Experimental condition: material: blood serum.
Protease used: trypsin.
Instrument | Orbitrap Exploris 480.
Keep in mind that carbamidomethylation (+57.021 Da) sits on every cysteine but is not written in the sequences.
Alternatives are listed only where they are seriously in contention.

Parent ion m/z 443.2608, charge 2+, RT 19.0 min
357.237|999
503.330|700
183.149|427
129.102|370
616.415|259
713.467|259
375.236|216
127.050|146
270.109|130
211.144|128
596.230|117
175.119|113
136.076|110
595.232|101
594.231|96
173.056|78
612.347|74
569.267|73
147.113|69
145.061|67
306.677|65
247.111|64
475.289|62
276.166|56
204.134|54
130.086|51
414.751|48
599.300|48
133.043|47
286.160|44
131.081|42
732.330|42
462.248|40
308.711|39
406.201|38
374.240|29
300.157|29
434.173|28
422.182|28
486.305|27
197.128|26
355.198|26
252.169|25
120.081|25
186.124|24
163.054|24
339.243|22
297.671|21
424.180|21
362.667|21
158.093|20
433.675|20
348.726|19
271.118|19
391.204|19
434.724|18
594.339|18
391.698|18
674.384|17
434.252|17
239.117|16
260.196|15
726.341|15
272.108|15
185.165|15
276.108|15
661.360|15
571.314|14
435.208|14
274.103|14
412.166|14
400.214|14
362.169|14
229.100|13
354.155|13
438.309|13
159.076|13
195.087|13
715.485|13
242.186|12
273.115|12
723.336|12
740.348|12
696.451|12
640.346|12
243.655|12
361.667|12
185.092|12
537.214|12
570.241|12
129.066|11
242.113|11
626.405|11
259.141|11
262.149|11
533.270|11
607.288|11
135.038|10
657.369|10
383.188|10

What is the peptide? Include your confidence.
GDPIKVTR, high, 99%

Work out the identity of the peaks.
175.119 y1; 276.166 y2; 375.236 y3; 503.330 y4; 252.169 y4²⁺; 616.415 y5; 308.711 y5²⁺; 713.467 y6; 357.237 y6²⁺; 414.751 y7²⁺; 173.056 b2; 270.109 b3; 158.093 y1-NH3; 259.141 y2-NH3; 486.305 y4-NH3; 243.655 y4-NH3²⁺; 348.726 y6-NH3²⁺; 145.061 a2; 242.113 a3; 434.252 prec-H2O²⁺; 183.149 int. PI-CO; 211.144 int. PI; 242.186 int. IK; 438.309 int. PIKV

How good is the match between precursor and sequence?
-1.0 ppm, based on a calculated m/z of 443.2613.

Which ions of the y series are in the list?
y1, y2, y3, y4, y5, y6 and y7.

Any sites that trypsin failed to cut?
1 (after K5).